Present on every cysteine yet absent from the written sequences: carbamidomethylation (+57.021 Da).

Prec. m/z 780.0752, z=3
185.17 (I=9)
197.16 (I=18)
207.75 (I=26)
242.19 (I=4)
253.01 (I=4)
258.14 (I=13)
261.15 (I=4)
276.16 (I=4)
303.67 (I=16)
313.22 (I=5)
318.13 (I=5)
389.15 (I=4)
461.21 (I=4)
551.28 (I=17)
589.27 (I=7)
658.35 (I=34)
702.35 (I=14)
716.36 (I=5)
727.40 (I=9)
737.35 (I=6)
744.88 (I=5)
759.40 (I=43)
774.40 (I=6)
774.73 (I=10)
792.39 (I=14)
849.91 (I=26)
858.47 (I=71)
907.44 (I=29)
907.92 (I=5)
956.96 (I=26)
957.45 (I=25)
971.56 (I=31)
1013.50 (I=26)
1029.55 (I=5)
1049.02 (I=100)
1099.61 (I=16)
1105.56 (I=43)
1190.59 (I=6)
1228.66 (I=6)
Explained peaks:
ion	m/z
b2	242.19
y2-18	258.14
y2	276.16
b3	313.22
y4	551.28
y6	737.35
b14^2+	744.88
precursor-17^3+	774.40
precursor-17^3+ iso1	774.73
y14^2+	792.39
y15^2+	849.91
y8	907.44
y17^2+	956.96
y18^2+	1013.50
y19^2+	1049.02
y20^2+	1105.56
b11-18	1228.66
Candidate peptides:
1. KIAIVDDRTAYGQGLADQFEK (99%)
PTMs: none; Theoretical neutral mass: 2337.1965 Da; Backbone bonds with an ion: 11 of 20; Observed mass: 2337.204 Da; Residues the ladder does not order: V5-D6, R8-Q13, A16-D17, Q18-F19, E20-K21

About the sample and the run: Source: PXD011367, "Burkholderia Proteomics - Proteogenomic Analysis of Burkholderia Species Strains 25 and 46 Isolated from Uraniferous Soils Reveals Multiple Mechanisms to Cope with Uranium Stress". Organism: Burkholderia sp. H5.7(2011). Sample details: strain: SRS-46; genome: SAMN08567954; material: cells; treatment: uranyl nitrate; dose: 1000 µM uranium; time: 1 day; medium: 4 M medium with 0.04% yeast extract. Proteins were cut into peptides with trypsin. Instrument used: Q Exactive.